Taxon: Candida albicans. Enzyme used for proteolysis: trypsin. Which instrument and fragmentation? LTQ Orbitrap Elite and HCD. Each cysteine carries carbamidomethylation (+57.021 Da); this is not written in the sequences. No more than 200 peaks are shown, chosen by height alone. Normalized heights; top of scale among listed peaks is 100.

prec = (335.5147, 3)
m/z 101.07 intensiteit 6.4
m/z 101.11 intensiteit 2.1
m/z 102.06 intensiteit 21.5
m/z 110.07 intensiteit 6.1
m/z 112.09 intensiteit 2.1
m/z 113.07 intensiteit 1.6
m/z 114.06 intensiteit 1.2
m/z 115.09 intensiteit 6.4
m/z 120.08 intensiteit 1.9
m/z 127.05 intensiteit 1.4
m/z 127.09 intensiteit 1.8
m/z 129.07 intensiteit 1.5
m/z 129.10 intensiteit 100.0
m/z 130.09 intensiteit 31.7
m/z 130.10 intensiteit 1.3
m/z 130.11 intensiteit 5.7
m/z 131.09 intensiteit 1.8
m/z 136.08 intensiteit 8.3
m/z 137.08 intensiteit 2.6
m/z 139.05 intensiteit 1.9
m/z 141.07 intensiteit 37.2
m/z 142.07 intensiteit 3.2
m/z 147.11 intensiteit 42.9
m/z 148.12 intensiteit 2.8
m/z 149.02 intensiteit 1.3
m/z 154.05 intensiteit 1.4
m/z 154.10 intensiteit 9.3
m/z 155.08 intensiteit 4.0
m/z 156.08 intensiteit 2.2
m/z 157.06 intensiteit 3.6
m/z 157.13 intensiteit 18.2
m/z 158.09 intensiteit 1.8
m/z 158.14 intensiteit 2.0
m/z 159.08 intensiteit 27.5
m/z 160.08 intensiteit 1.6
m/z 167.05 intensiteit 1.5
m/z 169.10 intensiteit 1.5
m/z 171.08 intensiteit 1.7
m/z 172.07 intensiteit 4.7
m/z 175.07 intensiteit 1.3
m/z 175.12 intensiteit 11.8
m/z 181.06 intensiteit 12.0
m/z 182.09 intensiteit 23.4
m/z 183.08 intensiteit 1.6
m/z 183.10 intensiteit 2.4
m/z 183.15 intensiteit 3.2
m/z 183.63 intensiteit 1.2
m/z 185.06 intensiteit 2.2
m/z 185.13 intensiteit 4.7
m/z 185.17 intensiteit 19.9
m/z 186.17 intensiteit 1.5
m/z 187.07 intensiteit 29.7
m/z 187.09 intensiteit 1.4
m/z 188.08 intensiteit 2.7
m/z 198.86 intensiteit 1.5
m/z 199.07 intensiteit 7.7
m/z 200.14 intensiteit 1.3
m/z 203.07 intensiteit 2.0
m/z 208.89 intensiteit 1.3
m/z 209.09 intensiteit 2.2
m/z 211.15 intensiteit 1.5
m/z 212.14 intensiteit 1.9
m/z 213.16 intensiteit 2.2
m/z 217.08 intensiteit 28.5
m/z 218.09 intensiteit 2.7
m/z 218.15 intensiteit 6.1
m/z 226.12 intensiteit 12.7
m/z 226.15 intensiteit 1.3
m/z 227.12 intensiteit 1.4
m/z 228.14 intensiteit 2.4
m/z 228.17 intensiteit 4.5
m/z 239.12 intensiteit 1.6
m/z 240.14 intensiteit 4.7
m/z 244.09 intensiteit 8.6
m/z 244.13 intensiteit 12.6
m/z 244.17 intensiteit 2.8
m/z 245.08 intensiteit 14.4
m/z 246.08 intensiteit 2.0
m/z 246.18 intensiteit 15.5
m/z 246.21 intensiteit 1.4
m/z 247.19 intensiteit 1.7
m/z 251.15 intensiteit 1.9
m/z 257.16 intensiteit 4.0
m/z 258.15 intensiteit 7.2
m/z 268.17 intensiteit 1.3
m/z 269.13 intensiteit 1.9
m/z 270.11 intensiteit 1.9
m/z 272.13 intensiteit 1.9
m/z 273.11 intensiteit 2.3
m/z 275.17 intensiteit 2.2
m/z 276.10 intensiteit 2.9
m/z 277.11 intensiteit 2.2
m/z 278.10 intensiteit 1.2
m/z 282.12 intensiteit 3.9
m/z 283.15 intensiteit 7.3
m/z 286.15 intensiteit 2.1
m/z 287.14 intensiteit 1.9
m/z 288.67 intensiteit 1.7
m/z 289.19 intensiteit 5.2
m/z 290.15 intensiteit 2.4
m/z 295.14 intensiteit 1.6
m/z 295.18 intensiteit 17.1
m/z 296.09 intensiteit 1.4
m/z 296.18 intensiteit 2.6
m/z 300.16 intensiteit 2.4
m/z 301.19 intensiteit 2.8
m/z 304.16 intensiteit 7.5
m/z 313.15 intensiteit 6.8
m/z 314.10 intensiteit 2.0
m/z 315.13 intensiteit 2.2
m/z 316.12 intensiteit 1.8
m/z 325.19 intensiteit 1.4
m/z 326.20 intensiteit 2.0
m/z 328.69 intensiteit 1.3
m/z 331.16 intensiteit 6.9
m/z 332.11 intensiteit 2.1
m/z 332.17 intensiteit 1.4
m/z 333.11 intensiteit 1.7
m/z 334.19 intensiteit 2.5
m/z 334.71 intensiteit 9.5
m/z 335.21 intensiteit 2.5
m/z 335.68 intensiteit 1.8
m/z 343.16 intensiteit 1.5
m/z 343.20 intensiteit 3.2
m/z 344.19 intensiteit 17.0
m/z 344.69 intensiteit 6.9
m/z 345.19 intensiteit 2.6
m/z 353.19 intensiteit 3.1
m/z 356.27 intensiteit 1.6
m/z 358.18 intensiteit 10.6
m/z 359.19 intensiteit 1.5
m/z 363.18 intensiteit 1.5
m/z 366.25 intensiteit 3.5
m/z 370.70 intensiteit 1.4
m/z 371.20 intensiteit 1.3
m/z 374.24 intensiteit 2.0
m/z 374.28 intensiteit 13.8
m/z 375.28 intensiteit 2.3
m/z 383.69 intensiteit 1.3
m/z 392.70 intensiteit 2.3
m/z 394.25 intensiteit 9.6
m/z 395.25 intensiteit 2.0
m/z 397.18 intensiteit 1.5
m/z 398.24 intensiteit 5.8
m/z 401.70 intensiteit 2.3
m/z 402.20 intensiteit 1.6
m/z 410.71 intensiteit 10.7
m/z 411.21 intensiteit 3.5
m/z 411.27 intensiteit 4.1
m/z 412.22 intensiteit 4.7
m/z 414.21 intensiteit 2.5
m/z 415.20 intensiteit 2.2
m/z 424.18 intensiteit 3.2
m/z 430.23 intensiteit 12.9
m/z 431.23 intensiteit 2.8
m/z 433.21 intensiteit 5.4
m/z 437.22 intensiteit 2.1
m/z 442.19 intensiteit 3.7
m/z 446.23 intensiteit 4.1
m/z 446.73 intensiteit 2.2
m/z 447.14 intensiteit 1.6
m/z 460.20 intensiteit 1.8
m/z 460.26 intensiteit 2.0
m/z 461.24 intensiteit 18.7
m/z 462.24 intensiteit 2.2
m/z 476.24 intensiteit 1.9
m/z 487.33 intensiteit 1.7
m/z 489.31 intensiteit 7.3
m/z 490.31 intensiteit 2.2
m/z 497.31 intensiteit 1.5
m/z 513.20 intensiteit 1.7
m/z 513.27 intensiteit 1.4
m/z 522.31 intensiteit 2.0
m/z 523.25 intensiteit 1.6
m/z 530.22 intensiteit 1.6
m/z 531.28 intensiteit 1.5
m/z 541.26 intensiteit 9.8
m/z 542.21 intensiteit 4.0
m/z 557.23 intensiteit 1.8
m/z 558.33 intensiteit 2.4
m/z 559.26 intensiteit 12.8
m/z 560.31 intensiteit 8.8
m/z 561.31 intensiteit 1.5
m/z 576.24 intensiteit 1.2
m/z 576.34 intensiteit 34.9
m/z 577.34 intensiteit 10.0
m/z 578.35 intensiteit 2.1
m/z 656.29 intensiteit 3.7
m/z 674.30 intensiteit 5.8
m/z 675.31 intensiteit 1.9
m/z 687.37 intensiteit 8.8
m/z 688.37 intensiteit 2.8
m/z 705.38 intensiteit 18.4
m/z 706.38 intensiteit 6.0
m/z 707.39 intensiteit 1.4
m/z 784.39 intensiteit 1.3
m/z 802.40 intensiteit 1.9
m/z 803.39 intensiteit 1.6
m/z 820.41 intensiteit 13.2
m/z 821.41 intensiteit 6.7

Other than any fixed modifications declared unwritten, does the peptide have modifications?
No, none to report.

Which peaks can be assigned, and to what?
ion	m/z
y1 +K	147.11
y2 +V	246.18
y3 +K	374.28
y4 +D	489.31
y5 +S	576.34
y5^2	288.67
y6 +E	705.38
y6^2	353.19
y7 +D	820.41
y7^2	410.71
y8^2 +A	446.23
b2 +LA	185.13
b3 +D	300.16
y1-H2O	129.10
y1-NH3	130.09
y2-H2O	228.17
y3-H2O	356.27
y5-H2O	558.33
y6-H2O	687.37
y6-H2O^2	344.19
y7-H2O	802.40
y7-H2O^2	401.70
y7-NH3^2	402.20
y8-H2O^2	437.22
a2	157.13
internal SDK-H2O	313.15
internal DES-H2O	314.10
internal ADE	316.12
internal SDK	331.16
internal DES	332.11
internal DKV	343.20
internal SDKV	430.23
internal DESD	447.14
internal ESDK	460.20
imm. K	101.11
imm. E	102.06
y1-H2O iso1	130.11
y1-NH3 iso1	131.09
y1 iso1	148.12
a2 iso1	158.14
y2 iso1	247.19
internal SDK iso1	332.17
y6-H2O^2 iso1	344.69
y6-H2O^2 iso2	345.19
y3 iso1	375.28
y7^2 iso1	411.21
internal SDKV iso1	431.23
y8^2 iso1	446.73
y4 iso1	490.31
y5 iso1	577.34
y5 iso2	578.35
y6-H2O iso1	688.37
y6 iso1	706.38
y6 iso2	707.39
y7-H2O iso1	803.39
y7 iso1	821.41

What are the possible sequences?
LADESDKVK (99%)

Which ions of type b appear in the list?
b2 and b3.

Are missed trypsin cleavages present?
Total missed: 1 (after K7).

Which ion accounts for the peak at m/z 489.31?
The ion observed at m/z 489.31 is y4. It represents the last 4 residues (DKVK), charge 1+.